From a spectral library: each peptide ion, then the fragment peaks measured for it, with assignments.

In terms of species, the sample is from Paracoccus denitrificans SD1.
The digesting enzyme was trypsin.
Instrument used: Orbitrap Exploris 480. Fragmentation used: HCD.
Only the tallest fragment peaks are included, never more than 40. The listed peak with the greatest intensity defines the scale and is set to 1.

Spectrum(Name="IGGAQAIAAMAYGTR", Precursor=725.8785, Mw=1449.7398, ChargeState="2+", mass_to_charge=[101.071,110.072,120.081,129.103,171.113,175.119,186.087,200.103,217.133,228.134,229.118,257.124,271.176,299.171,314.146,316.197,333.188,368.157,382.208,385.182,410.203,427.231,453.244,470.274,481.241,496.251,498.267,547.288,567.286,698.328,769.365,792.426,840.402,849.447,953.487,996.511,1024.524,1093.569,1152.584,1337.662], i=[0.07,0.06,0.09,0.08,0.07,0.10,0.07,0.10,0.06,0.21,0.11,0.10,0.14,0.13,0.15,0.06,0.07,0.06,0.07,0.13,0.15,0.06,0.11,0.07,0.10,0.10,0.21,0.12,0.11,0.19,0.39,0.07,1.00,0.13,0.60,0.06,0.55,0.09,0.21,0.06], assignment=["Q immonium","","","","b2","y1","int. GGA","int. AQ","","b3","","int. GAQ","a4","b4","int. GGAQ","","y3","","","y7++","b5-NH3","b5","","a6","b6-NH3","y4","b6","","y5","y6","y7","","y8","","y9","","y10","","y11","y14"])
Confidence in the match: 0.99

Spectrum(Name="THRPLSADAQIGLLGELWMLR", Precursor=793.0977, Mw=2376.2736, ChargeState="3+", mass_to_charge=[175.119,219.080,239.114,272.172,395.218,419.243,439.727,470.333,475.247,483.760,525.279,539.275,573.306,595.817,605.323,615.814,624.328,648.837,666.872,675.341,680.869,718.407,729.357,737.912,842.441,847.445,875.457,876.471,878.445,904.471,949.485,989.518,1017.554,1077.542,1130.640,1187.661,1190.645,1247.640,1248.628,1300.742], i=[0.14,0.06,0.07,0.21,0.08,0.10,0.23,0.06,0.21,0.27,0.17,0.77,0.07,0.20,0.19,0.09,0.62,0.07,0.07,0.11,0.23,0.14,0.07,0.07,0.09,0.14,0.15,0.09,0.18,1.00,0.21,0.07,0.46,0.33,0.15,0.63,0.11,0.12,0.08,0.16], assignment=["y1","","b2","","b3","y3","b8++","","b9++","","","b10++","","b11++","y4","b12-NH3++","b12++","","","","b13++","y5","","","","y6","","","b8","y7","b9","","y8","b10","y9","y10","","b12","","y11"])
Confidence in the match: 0.99

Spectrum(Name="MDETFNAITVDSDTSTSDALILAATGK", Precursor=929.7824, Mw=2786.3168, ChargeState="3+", mass_to_charge=[201.123,204.134,247.075,305.182,376.117,376.219,447.256,477.166,505.269,518.209,560.340,614.775,673.424,748.378,786.509,791.298,792.280,809.312,857.546,887.425,905.378,922.393,972.575,991.452,1002.449,1009.514,1027.513,1059.608,1108.566,1126.581,1160.654,1211.671,1228.545,1234.563,1240.669,1247.682,1348.729,1420.633,1438.679,1665.836], i=[0.20,0.32,0.31,0.52,0.22,0.60,0.83,0.23,0.30,0.19,0.98,0.98,0.72,0.18,0.50,0.18,0.26,0.52,0.38,0.31,0.29,0.35,0.47,0.37,0.21,0.27,0.24,0.82,0.39,0.21,0.64,0.19,1.00,0.37,0.18,0.57,0.24,0.32,0.59,0.19], assignment=["int. TV","y2","b2","y3","b3","y4","y5","b4","","","y6","","y7","","y8","b7-H2O","b7-NH3","b7","y9","","b8-NH3","b8","y10","","","","","y11","","","y12","","","","","y13","y14","","",""])
Confidence in the match: 0.99